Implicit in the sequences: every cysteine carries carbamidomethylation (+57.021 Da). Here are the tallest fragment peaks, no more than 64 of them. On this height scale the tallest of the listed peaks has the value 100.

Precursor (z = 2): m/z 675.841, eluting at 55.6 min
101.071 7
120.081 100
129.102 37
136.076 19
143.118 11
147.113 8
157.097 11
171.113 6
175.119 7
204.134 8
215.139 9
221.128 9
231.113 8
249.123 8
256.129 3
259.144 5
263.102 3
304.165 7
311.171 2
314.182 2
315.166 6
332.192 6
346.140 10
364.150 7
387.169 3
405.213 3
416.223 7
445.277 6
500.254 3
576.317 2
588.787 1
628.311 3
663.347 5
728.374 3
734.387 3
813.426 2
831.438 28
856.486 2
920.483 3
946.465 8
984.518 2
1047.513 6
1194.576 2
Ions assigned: 147.113 [y1 +K]; 204.134 [y2 +G]; 332.192 [y3 +Q]; 445.277 [y4 +L]; 576.317 [y5 +M]; 663.347 [y6 +S]; 734.387 [y7 +A]; 831.438 [y8 +P]; 416.223 [y8^2]; 946.465 [y9 +D]; 1047.513 [y10 +T]; 1194.576 [y11 +F]; 157.097 [b2 +GV]; 304.165 [b3 +F]; 405.213 [b4 +T]; 314.182 [y3-H2O]; 315.166 [y3-NH3]; 813.426 [y8-H2O]; 588.787 [y11-H2O^2]; 129.102 [a2]; 221.128 [internal-FT-CO]; 231.113 [internal-FT-H2O]; 249.123 [internal-FT]; 256.129 [internal-PAS]; 346.140 [internal-FTD-H2O]; 364.150 [internal-FTD]; 387.169 [internal-PASM]; 500.254 [internal-PASML]; 628.311 [internal-PASMLQ]; 101.071 [immonium Q]; 120.081 [immonium F]
Proposed peptide: GVFTDPASMLQGK
Match confidence: very high
Elemental formula: C59H95N15O19S | Monoisotopic mass: 1349.6649 Da | Bonds covered: 11 of 12 | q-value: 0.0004 | Precursor neutral mass: 1349.667 Da | Order not fixed by the main ion series: G1-V2

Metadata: The protease here was trypsin. Spectra were acquired on Q Exactive HF.